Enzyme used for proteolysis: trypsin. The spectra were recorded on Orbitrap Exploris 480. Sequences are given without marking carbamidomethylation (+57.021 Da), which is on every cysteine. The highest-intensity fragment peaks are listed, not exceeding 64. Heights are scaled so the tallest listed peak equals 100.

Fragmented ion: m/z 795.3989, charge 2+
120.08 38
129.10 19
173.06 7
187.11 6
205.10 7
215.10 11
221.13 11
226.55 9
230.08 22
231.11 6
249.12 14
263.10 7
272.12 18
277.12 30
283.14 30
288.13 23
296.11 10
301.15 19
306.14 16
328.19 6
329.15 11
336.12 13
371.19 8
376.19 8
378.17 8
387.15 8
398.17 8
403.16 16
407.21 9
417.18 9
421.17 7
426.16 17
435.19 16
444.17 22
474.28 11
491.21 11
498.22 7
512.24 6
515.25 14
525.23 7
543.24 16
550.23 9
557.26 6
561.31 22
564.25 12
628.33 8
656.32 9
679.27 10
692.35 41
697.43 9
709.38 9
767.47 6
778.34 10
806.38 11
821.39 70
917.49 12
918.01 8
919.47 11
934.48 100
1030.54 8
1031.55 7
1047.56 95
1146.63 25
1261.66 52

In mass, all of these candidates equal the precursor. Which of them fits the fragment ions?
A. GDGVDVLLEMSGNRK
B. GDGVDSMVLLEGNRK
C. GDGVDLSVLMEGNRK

A
b and y ions matched in the spectrum: 15 for A, 8 for B and 9 for C.

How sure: very strong, 99%
Peak annotations:
  129.10 y1-18
  173.06 b2
  187.11 internal VD-28
  215.10 internal VD
  230.08 b3
  272.12 internal DGV
  301.15 a4
  328.19 internal DVL
  329.15 b4
  371.19 internal GVDV
  387.15 internal DGVD
  426.16 b5-18
  444.17 b5
  474.28 y4
  515.25 a6
  525.23 b6-18
  543.24 b6
  561.31 y5
  628.33 a7
  656.32 b7
  692.35 y6
  709.38 y13^2+
  821.39 y7
  934.48 y8
  1030.54 y9-17
  1047.56 y9
  1146.63 y10
  1261.66 y11